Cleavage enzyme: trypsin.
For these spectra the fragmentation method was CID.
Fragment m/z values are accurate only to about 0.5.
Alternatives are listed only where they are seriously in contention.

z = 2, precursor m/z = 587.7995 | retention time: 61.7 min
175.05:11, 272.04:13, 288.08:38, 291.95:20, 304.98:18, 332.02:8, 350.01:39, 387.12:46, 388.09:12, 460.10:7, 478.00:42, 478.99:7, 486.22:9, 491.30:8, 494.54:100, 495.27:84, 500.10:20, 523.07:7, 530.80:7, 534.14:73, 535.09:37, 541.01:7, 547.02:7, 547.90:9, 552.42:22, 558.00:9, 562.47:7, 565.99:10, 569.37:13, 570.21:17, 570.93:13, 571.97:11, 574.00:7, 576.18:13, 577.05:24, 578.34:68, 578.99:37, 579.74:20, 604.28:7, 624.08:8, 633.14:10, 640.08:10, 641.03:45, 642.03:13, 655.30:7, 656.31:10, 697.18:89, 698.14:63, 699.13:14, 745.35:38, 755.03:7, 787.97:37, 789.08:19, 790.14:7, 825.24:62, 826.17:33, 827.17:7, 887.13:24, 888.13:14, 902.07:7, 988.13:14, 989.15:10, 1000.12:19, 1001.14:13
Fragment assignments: 175.05 y1 | 288.08 y2 | 332.02 b3-H2O | 350.01 b3 | 387.12 y3 | 388.09 y3 M+1 | 460.10 b4-H2O | 478.00 b4 | 478.99 b4 M+1 | 494.54 y7 2+ | 534.14 y4 | 578.34 prec-H2O 2+ | 624.08 b5-NH3 | 641.03 b5 | 642.03 b5 M+1 | 697.18 y5 | 787.97 b6 | 789.08 b6 M+1 | 825.24 y6 | 826.17 y6 M+1 | 887.13 b7 | 888.13 b7 M+1 | 988.13 y7 | 989.15 y7 M+1 | 1000.12 b8 | 1001.14 b8 M+1
ID: DAYQYFVLR - 99%
Mods: none
Elemental formula: C56H79N13O15
Precursor mass error: +2.2 ppm
Cleavages seen: 7 of 8
Neutral mass: 1173.584 Da